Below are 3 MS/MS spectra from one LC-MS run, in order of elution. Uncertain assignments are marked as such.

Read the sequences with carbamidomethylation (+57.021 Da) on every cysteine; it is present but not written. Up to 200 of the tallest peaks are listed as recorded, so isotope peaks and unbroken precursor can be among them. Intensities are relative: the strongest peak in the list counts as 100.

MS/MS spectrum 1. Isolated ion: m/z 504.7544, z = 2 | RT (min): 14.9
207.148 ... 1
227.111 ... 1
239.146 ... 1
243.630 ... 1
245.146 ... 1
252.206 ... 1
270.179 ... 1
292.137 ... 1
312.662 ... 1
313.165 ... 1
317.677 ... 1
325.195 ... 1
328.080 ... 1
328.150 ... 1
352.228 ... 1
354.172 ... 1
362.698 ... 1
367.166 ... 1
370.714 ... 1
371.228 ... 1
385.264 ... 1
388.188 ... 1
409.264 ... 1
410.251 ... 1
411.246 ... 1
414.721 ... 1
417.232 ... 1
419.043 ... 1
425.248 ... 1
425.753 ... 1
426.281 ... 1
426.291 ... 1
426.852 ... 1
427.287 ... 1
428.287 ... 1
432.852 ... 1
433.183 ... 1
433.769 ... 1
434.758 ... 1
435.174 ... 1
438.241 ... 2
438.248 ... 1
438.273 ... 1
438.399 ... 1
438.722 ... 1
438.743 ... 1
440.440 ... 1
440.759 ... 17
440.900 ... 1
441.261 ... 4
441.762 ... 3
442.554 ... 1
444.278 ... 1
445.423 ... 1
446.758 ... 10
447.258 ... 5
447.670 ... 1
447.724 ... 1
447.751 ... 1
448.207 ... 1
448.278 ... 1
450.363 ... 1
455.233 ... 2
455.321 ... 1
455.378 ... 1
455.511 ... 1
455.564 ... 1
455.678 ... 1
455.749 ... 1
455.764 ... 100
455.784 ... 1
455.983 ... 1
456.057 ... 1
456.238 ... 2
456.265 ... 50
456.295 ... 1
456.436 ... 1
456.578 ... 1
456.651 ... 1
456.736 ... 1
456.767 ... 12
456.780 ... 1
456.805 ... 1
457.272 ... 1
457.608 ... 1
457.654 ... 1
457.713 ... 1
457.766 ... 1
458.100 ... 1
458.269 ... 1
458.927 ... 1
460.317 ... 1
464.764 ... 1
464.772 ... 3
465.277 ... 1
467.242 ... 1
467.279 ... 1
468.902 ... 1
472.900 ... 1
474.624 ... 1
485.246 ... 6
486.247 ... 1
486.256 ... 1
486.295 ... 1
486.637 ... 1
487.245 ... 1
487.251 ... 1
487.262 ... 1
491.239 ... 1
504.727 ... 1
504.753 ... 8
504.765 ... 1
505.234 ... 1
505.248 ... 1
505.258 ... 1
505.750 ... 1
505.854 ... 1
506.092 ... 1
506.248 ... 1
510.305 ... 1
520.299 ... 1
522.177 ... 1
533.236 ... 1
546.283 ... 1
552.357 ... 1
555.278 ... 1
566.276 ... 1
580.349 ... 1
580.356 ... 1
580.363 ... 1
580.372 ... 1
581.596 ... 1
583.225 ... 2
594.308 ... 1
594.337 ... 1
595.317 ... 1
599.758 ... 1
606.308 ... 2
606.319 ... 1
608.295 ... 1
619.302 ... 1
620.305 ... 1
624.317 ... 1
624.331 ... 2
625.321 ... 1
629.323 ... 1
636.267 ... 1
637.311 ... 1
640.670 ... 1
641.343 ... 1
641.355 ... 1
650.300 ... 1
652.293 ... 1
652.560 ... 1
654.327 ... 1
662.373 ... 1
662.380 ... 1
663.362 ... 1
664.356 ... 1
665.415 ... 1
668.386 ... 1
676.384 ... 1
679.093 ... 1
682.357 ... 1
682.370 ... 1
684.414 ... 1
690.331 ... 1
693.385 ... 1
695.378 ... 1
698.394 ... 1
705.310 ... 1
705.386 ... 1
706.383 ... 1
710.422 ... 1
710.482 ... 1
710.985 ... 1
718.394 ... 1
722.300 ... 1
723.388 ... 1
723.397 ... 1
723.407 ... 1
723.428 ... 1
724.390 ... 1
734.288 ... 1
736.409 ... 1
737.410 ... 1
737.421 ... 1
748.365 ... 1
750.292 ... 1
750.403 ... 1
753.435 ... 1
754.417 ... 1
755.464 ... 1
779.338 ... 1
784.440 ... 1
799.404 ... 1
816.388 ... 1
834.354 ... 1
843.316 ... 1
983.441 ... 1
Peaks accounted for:
mz,ion
270.179,b3
325.195,b7-H3PO4 2+
370.714,y7-H3PO4 2+
388.188,y4-H3PO4
409.264,b4-NH3
410.251,int. VRPG
426.281,b4
427.287,b4 M+1
455.764,precursor-H3PO4 2+
467.242,y8-H2O 2+
485.246,y5-H3PO4
486.247,y5-H3PO4 M+1
504.753,precursor 2+
580.356,b6
583.225,y5
641.343,y6-H3PO4
722.300,y6-NH3
736.409,b8-H3PO4
737.410,b8-H3PO4 M+1
816.388,b8-H2O
Hits: {"GLVRPGS(ph)SR": "30%", "GLVRPGSS(ph)R": "30%"}
Same sequence; the site is what is uncertain.

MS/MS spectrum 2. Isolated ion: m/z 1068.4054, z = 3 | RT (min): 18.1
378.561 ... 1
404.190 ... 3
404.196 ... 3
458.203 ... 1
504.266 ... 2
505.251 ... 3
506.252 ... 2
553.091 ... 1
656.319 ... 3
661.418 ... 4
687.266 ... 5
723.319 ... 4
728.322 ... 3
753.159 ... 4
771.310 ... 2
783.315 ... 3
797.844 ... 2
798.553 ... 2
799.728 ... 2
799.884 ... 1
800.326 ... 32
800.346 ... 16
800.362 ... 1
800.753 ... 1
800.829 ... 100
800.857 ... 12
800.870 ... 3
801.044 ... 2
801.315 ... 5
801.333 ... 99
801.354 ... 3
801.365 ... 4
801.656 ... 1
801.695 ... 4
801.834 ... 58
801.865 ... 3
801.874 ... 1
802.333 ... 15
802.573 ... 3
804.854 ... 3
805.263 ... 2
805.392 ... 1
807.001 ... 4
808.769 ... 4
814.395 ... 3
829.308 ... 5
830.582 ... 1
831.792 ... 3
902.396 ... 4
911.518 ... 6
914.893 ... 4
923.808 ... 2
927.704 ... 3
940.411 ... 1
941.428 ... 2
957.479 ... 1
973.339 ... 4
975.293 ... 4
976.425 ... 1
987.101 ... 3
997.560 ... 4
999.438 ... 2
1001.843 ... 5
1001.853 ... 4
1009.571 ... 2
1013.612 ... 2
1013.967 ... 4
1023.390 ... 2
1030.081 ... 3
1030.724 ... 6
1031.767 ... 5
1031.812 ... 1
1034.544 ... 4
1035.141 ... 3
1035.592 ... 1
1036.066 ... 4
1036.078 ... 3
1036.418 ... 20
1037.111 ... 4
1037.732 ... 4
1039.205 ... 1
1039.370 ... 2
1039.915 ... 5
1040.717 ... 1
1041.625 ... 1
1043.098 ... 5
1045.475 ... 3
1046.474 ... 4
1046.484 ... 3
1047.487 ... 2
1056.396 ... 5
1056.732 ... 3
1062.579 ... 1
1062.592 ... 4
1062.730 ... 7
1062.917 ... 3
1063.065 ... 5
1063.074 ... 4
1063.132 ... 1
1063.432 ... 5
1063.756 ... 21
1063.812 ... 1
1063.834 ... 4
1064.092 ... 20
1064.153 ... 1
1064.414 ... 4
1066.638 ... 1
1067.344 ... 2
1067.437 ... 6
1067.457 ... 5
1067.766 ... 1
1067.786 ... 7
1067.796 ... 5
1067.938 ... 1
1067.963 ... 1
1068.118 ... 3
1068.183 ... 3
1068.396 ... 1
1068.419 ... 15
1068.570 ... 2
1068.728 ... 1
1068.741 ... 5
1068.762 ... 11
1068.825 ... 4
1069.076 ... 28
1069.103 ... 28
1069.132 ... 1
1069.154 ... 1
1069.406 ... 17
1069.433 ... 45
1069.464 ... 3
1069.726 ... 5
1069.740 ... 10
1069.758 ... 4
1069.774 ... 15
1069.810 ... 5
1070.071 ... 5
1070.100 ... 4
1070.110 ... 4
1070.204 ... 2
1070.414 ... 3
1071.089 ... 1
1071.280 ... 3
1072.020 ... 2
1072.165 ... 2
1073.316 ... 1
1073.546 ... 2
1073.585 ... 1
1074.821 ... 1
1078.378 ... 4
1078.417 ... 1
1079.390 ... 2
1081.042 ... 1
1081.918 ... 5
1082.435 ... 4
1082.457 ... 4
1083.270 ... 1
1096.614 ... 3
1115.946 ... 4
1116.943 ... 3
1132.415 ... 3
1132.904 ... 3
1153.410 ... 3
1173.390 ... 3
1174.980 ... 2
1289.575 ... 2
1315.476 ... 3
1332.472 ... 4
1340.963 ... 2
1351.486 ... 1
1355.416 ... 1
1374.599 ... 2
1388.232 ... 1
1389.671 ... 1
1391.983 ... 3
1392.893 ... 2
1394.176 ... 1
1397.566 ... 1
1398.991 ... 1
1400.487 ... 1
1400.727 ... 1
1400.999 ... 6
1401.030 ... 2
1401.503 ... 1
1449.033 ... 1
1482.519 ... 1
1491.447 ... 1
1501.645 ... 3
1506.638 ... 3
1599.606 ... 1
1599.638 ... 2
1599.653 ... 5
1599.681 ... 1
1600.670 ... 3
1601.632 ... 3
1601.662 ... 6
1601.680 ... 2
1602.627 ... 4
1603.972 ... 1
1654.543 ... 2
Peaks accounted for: no ion series assigned
Hits: no reliable match

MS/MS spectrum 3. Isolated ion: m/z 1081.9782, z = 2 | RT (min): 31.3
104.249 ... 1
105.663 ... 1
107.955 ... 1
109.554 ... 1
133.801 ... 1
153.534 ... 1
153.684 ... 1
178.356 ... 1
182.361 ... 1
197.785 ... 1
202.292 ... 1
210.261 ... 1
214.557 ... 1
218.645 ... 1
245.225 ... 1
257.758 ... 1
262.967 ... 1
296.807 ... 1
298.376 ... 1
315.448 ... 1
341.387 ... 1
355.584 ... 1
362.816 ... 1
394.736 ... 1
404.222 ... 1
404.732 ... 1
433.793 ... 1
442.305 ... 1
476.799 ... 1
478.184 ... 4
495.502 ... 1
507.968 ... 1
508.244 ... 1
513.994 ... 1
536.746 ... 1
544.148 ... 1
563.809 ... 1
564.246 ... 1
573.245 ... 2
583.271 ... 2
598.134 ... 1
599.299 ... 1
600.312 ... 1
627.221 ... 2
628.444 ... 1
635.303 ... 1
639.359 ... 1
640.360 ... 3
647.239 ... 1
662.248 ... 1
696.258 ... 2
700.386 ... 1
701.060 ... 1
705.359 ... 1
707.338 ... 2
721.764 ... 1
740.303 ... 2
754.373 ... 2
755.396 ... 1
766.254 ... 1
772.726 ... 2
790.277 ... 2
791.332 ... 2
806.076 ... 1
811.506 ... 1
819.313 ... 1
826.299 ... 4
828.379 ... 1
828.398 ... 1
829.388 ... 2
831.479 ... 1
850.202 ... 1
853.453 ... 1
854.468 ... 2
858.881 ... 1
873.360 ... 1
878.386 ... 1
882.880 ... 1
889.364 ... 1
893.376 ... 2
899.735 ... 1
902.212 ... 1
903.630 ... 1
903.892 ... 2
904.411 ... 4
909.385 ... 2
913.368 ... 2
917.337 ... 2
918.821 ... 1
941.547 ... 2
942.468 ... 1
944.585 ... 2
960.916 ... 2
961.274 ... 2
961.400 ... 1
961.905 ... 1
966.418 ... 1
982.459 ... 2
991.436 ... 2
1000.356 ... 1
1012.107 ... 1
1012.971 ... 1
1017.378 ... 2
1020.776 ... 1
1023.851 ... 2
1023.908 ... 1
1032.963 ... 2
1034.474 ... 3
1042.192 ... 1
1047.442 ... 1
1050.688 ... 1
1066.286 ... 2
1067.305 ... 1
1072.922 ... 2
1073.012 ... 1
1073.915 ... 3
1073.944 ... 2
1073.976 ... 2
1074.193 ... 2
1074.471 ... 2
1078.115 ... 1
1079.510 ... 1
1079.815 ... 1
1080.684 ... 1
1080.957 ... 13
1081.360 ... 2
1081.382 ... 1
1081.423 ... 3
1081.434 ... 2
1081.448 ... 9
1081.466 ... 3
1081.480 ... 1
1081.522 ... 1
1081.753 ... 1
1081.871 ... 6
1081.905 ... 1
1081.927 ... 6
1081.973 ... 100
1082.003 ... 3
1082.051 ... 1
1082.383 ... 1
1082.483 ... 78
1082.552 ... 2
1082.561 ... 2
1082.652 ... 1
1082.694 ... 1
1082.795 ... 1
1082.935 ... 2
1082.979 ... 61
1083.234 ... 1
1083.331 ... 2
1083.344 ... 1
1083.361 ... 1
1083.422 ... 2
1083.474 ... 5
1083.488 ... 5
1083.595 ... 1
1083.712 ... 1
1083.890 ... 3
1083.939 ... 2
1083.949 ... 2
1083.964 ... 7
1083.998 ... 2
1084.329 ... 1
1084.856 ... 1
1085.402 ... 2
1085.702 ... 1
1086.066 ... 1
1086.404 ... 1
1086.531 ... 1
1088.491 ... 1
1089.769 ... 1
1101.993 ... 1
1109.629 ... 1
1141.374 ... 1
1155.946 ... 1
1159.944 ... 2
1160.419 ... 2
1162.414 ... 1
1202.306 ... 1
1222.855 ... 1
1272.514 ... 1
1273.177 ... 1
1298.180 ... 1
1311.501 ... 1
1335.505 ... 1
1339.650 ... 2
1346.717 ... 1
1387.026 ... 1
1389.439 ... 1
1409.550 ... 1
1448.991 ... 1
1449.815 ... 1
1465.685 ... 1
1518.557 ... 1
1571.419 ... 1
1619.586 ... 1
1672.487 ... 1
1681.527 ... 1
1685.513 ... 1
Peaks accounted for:
mz,ion
583.271,b5
639.359,y5
754.373,y6
826.299,b6
853.453,y7
960.916,y15 2+
1081.973,precursor 2+
1409.550,b11
Hits: {"IEDPQY(ph)GTYYVDHLNQK": "70%", "IEDPQYGTYY(ph)VDHLNQK": "10%", "IEDPQYGTY(ph)YVDHLNQK": "5%"}
Same sequence; the site is what is uncertain.
Organism: Homo sapiens

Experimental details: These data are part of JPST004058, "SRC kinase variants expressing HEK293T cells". Organism: Homo sapiens. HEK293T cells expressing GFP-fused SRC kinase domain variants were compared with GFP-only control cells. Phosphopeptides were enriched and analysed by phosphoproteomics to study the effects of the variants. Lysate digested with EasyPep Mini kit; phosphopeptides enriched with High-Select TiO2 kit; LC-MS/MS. Cleaved with trypsin.